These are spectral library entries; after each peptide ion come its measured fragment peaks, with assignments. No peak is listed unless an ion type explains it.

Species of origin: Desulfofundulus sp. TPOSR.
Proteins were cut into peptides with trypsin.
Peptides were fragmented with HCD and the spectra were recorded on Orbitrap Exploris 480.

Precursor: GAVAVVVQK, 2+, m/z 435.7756
<p m="101.071" h="23"/> "a2"
<p m="129.066" h="18"/> "b2"
<p m="129.103" h="44"/> "y1-18"
<p m="130.087" h="17"/> "y1-17"
<p m="147.113" h="29"/> "y1"
<p m="228.136" h="41"/> "b3"
<p m="258.146" h="27"/> "y2-17"
<p m="270.182" h="21"/> "internal-VAV"
<p m="275.173" h="23"/> "y2"
<p m="299.173" h="12"/> "b4"
<p m="327.206" h="6"/> "internal-VVQ"
<p m="369.251" h="10"/> "internal-VAVV"
<p m="374.240" h="25"/> "y3"
<p m="473.309" h="31"/> "y4"
<p m="497.311" h="6"/> "b6"
<p m="572.379" h="58"/> "y5"
<p m="626.389" h="5"/> "y6-17"
<p m="643.416" h="100"/> "y6"
<p m="725.455" h="6"/> "y7-17"
<p m="742.486" h="19"/> "y7"
Confidence: secure

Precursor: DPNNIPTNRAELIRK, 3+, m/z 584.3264
<p m="129.103" h="10"/> "y1-18"
<p m="147.114" h="3"/> "y1"
<p m="185.092" h="9"/> "a2"
<p m="200.141" h="3"/> "y3-17^2"
<p m="213.089" h="3"/> "b2"
<p m="309.121" h="2"/> "b3-18"
<p m="327.132" h="4"/> "b3"
<p m="424.148" h="5"/> "b4-17"
<p m="441.175" h="9"/> "b4"
<p m="529.387" h="2"/> "y4"
<p m="545.986" h="6"/> "y14^3"
<p m="550.830" h="4"/> "y9^2"
<p m="554.263" h="7"/> "b5"
<p m="578.652" h="8"/> "prec-17^3"
<p m="590.355" h="5"/> "y10-18^2"
<p m="590.844" h="8"/> "y10-17^2"
<p m="599.359" h="100"/> "y10^2"
<p m="655.899" h="22"/> "y11^2"
<p m="704.420" h="2"/> "y12-17^2"
<p m="712.924" h="25"/> "y12^2"
<p m="761.425" h="5"/> "y13-17^2"
<p m="769.946" h="20"/> "y13^2"
Confidence: secure

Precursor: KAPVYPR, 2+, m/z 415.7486
<p m="101.108" h="7"/> "a1"
<p m="129.115" h="4"/> "R immonium"
<p m="175.120" h="13"/> "y1"
<p m="182.129" h="4"/> "b2-18"
<p m="183.114" h="7"/> "b2-17"
<p m="200.141" h="7"/> "b2"
<p m="255.148" h="4"/> "y2-17"
<p m="272.174" h="3"/> "y2"
<p m="316.183" h="51"/> "y5^2"
<p m="435.237" h="21"/> "y3"
<p m="534.300" h="19"/> "y4"
<p m="631.359" h="100"/> "y5"
<p m="702.395" h="34"/> "y6"
Confidence: secure

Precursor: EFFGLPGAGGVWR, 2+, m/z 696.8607
<p m="102.055" h="6"/> "a1"
<p m="120.081" h="36"/> "F immonium"
<p m="159.093" h="7"/> "W immonium"
<p m="175.121" h="7"/> "y1"
<p m="249.125" h="18"/> "a2"
<p m="277.120" h="8"/> "b2"
<p m="400.216" h="14"/> "y8^2"
<p m="406.181" h="12"/> "b3-18"
<p m="463.198" h="8"/> "b4-18"
<p m="481.210" h="7"/> "b4"
<p m="702.364" h="7"/> "y7"
<p m="799.424" h="100"/> "y8"
<p m="912.507" h="10"/> "y9"
<p m="969.534" h="19"/> "y10"
<p m="1116.590" h="12"/> "y11"
Confidence: secure